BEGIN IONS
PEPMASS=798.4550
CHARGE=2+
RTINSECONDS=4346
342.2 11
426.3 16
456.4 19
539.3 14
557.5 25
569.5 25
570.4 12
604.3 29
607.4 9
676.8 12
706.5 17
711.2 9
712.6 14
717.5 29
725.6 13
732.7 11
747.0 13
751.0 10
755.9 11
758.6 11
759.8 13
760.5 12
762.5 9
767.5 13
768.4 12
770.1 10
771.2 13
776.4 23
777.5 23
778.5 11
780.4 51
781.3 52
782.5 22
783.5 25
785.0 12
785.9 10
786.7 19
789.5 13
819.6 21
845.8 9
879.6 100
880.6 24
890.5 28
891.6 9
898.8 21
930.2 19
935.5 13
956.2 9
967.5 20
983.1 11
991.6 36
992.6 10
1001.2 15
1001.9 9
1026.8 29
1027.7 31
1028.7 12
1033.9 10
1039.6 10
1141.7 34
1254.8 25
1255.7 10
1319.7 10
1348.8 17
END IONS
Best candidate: EIVIDFPPQPVITK (confident, 99%)
Formula: C76H122N16O21; Monoisotopic mass: 1594.8970 Da; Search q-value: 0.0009; Measured neutral mass: 1594.895 Da; Order taken from the database: E1-V3, P7-Q9, P10-I12, T13-K14
Fragment annotation: b3 (342.2), y5 (557.5), b5 (570.4), b6 (717.5), precursor-H2O²⁺ (789.5), y8 (879.6), y8+i (880.6), b9 (1039.6), y10 (1141.7), y11 (1254.8), y11+i (1255.7), b12 (1348.8)

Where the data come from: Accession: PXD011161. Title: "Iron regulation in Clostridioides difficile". Sample source (organism): Clostridioides difficile 050-P50-2011. The study examines how Clostridioides difficile adapts to iron limitation and what role the ferric uptake regulator Fur plays, using transcriptomics, proteomics and metabolomics. Wild type and a fur mutant were grown in minimal medium with low (0.2 µM) or high (15 µM) iron and harvested in exponential phase. Sample details: material: cells (cytoplasmic proteome); genotype: wild type; treatment: high iron; dose: 15 µM iron; time: exponential growth phase; medium: Clostridium difficile minimal medium (CDMM). Digestion enzyme: trypsin. The spectra come from LTQ Orbitrap Elite, and fragmentation was by CID. The fragment scans are low resolution (about ±0.5 m/z).